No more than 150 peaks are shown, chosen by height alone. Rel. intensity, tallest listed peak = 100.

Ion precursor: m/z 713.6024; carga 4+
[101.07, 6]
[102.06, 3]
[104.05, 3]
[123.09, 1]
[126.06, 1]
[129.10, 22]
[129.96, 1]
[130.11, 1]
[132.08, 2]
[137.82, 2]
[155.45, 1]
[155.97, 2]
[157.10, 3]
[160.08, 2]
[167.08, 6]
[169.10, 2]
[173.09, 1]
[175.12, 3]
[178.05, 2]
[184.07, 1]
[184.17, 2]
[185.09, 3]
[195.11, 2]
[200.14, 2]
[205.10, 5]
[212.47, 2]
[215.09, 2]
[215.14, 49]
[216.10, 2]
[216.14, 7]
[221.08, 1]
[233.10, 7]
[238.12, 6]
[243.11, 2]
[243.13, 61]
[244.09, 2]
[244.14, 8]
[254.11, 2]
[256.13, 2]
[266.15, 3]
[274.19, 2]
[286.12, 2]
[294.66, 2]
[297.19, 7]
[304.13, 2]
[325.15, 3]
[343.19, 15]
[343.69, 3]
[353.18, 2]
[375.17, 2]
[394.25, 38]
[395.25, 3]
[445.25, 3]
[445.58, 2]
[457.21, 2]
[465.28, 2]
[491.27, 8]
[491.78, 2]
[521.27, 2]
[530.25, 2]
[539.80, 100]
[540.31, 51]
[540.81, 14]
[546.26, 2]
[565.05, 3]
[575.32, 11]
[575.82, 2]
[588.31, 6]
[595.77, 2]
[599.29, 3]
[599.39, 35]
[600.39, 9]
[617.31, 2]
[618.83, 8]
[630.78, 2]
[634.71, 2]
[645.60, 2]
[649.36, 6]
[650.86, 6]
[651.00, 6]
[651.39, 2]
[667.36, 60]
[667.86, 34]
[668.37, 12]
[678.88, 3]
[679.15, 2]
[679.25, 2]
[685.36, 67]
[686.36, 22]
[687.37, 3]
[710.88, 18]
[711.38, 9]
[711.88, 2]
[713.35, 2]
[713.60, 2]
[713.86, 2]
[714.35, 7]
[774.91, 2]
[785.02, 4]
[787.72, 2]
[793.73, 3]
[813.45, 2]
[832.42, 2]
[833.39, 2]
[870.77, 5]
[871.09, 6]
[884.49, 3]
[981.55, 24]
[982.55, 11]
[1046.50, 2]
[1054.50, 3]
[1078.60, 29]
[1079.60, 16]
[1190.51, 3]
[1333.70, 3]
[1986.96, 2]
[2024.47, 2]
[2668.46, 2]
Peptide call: LEMTAAKNTNNN(deam)QSPSAPPAKPPSTQR 0.60; or LEMTAAKN(deam)TNNNQSPSAPPAKPPSTQR 0.10; or LEMTAAKNTN(deam)NNQSPSAPPAKPPSTQR 0.10; or LEMTAAKNTNN(deam)NQSPSAPPAKPPSTQR 0.10
The fragments leave the site open.
Observed mass: 2850.380 Da
What each peak is for the first candidate:
539.80: y10++
685.36: y6
243.13: b2
667.36: y13++
540.31: y10++ isotope
215.14: a2
394.25: PPAK internal
667.86: y13++ isotope
1078.60: y10
981.55: y9
686.36: y6 isotope
710.88: y14++
1079.60: y10 isotope
343.19: y6++
540.81: y10++ 2nd isotope
668.37: y13++ 2nd isotope
982.55: y9 isotope
575.32: y11++
618.83: y12++
491.27: y9++
244.14: b2 isotope
233.10: MT internal
297.19: PAK internal
216.14: a2 isotope
588.31: y5
101.07: Q immonium
167.08: SP-H2O internal
238.12: PSA-H2O internal
205.10: MT-CO internal
343.69: y6++ isotope
445.25: y13+++
104.05: M immonium
266.15: APP internal
395.25: PPAK internal isotope
884.49: y8
157.10: SP-CO internal
102.06: E immonium
175.12: y1
599.29: b6-H2O
687.37: y6 2nd isotope
1333.70: y13
185.09: SP internal
813.45: y7
256.13: PSA internal
546.26: b5
200.14: AK internal
216.10: NT internal
617.31: b6
774.91: y15++
713.60: precursor++++
286.12: MTA-H2O internal
575.82: y11++ isotope
375.17: MTAA internal
832.42: y16++
445.58: y13+++ isotope
294.66: y5++
491.78: y9++ isotope
457.21: b4-H2O
787.72: b23+++
353.18: PSAP internal
244.09: N(deam)Q internal
304.13: MTA internal
169.10: AP internal
195.11: PP internal
521.27: PSAPPA internal
215.09: MT-H2O internal
173.09: TA internal

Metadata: The sample was obtained from Homo sapiens. Recorded for this sample: material: ejaculated spermatozoa. Cleavage enzyme: trypsin. Ion dissociation was performed by HCD.